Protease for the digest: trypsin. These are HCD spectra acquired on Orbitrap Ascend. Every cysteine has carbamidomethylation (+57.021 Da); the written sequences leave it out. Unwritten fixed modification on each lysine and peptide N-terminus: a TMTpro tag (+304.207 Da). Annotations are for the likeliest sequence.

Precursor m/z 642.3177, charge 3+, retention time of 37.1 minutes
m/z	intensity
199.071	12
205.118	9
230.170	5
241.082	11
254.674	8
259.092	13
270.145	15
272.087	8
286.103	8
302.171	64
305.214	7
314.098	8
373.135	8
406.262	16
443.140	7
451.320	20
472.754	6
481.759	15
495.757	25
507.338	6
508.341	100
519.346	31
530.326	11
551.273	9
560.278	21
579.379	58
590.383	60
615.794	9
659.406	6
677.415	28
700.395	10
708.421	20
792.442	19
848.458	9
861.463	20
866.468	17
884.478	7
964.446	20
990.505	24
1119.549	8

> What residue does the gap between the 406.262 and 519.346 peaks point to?
It works out to 113.084, which fits leucine or isoleucine (L/I) (residue mass 113.084).

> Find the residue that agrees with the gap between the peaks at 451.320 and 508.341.
The gap equals 57.021 and corresponds to glycine (G), which has a residue mass of 57.021.

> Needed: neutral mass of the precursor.
1923.931 Da, from (m/z − 1.00728) × 3.

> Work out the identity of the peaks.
{"508.341": "y2", "590.383": "b3", "579.379": "y3", "519.346": "b2", "677.415": "b4", "990.505": "b7-H3PO4", "451.320": "y1", "708.421": "y4", "861.463": "b6-H3PO4", "792.442": "b5", "406.262": "b1", "259.092": "int. EE", "241.082": "int. EE-H2O", "1119.549": "b8-H3PO4", "254.674": "y2++", "305.214": "cleaved tag", "659.406": "b4-H2O"}

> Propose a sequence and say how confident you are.
TIASDS(ph)EEEAGK 99%

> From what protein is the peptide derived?
Protein IWS1 homolog (IWS1, Q96ST2), residues 435 to 446.